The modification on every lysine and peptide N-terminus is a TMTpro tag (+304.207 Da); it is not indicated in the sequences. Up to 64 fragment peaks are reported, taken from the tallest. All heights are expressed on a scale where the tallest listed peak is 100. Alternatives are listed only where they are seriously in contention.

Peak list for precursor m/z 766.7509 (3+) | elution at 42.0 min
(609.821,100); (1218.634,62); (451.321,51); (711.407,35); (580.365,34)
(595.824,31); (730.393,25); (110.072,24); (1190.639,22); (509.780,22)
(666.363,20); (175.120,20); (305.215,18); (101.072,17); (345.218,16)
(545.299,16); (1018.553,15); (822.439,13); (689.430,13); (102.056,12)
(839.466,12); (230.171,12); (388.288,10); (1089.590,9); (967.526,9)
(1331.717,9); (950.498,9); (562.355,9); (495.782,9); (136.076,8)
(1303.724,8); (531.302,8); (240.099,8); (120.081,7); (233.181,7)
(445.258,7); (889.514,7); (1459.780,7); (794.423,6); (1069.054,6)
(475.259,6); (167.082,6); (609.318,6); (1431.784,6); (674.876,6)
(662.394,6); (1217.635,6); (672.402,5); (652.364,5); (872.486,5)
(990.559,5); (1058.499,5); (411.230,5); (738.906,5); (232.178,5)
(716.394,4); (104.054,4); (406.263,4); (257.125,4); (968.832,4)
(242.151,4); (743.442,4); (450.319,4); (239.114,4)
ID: RLDAEEAEIQQMEK
Confidence: 0.99
Elemental formula: C85[13C]14H166N22[15N]4O33S | Theoretical neutral mass: 2297.2182 Da | Precursor mass error: +5.5 ppm | Matched intensity: 74% | Bond coverage: 10 of 13 | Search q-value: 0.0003 | Protein match: Centrosome-associated protein 350 (Cep350, E9Q309) | Residues: 1875-1888 | Observed mass: 2297.231 Da | Residues the ladder does not order: R1-D3, A4-E5
Peak labels: y1 451.321, y2 580.365, y3 711.407, y4 839.466, y5 967.526, b3 689.430, b3^2+ 345.218, b5 889.514, b5^2+ 445.258, b6 1018.553, b6^2+ 509.780, b7 1089.590, b7^2+ 545.299, b8 1218.634, b8^2+ 609.821, b9 1331.717, b9^2+ 666.363, b10 1459.780, b10^2+ 730.393, b11^2+ 794.423, y2-18 562.355, y4-17 822.439, y4-18^2+ 411.230, y5-17 950.498, y5-18^2+ 475.259, b3-17 672.402, b4-17 743.442, b5-17 872.486, a6 990.559, a8 1190.639, a9 1303.724, a10 1431.784, internal-IQ 242.151, internal-QQ 257.125, immonium Q 101.072, immonium E 102.056, immonium M 104.054, tag ion 305.215

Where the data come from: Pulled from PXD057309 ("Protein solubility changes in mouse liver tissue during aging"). The biological source of the sample is Mus musculus. Recorded for this sample: run type: fraction series; material: liver; fraction: 22. Enzymatic digestion was performed using trypsin. MS instrument: Orbitrap Exploris 480 | fragmentation: HCD.